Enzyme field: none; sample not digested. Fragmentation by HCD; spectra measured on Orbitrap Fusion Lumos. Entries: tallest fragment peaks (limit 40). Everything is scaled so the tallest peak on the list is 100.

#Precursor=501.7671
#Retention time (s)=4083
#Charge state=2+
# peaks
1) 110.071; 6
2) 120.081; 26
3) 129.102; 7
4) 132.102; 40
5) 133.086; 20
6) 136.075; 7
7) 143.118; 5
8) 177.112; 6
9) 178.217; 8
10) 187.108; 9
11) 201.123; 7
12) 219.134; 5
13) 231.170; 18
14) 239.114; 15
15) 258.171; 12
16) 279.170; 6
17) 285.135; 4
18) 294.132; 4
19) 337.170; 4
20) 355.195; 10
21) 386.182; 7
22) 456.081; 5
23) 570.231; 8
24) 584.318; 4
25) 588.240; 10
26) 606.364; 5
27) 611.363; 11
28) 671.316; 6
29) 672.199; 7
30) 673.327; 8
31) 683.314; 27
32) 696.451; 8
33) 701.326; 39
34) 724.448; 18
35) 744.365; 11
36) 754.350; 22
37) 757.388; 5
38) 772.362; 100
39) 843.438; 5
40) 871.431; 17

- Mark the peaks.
  b7 772.362
y1 132.102
b6 701.326
b6-H2O 683.314
Imm-F 120.081
b7-H2O 754.350
y2 231.170
b8 871.431
b2 239.114
a7 744.365
b5 588.240
b5-H2O 570.231
a6 673.327
b3 386.182
internal SL 201.123
Imm-H 110.071
a8 843.438
internal HF 285.135

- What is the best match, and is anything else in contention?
  THFDSLAVI
Match confidence: firm
Other candidates: none close

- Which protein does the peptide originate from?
  Long-chain-fatty-acid--CoA ligase 4 (ACSL4, O60488), residues 63 to 71.